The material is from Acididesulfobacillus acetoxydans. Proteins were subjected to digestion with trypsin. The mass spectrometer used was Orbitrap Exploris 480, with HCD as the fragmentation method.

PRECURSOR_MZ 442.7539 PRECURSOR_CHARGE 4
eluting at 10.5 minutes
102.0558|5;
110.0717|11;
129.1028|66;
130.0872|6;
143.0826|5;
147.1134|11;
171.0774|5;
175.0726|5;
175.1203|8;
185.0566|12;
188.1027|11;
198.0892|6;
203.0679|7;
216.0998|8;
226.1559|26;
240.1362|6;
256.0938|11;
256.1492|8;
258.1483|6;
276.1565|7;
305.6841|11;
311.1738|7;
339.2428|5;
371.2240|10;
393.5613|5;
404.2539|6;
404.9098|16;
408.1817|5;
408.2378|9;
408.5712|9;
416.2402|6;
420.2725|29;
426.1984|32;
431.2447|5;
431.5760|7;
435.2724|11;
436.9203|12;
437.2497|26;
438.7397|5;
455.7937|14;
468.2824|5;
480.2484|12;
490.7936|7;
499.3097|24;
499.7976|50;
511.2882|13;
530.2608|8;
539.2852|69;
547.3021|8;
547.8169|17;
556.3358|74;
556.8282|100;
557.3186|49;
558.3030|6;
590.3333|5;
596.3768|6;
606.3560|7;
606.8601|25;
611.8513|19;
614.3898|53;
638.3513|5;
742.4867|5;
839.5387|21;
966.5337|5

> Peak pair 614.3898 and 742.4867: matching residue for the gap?
The gap equals 128.0969 and corresponds to lysine (K), which has a residue mass of 128.0950.

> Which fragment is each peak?
y1 at 147.1134, y2 at 276.1565, y3 at 404.2539, y5 at 614.3898, y6 at 742.4867, y7 at 839.5387, y7++ at 420.2725, y8++ at 455.7937, y9++ at 499.3097, y11++ at 606.3560, y1-H2O at 129.1028, y1-NH3 at 130.0872, y2-H2O at 258.1483, y5-H2O at 596.3768, y9-NH3++ at 490.7936, y10-H2O++ at 547.8169, b3-H2O at 311.1738, b4-H2O at 426.1984, b5-H2O at 539.2852, b6-H2O at 638.3513, a1 at 102.0558, int(DS-CO) at 175.0726, int(DS-H2O) at 185.0566, int(DS) at 203.0679, int(PK) at 226.1559, int(KPI) at 339.2428, int(PIKE) at 468.2824

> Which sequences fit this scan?
  EAKDLVDSAPKPIKEK 99%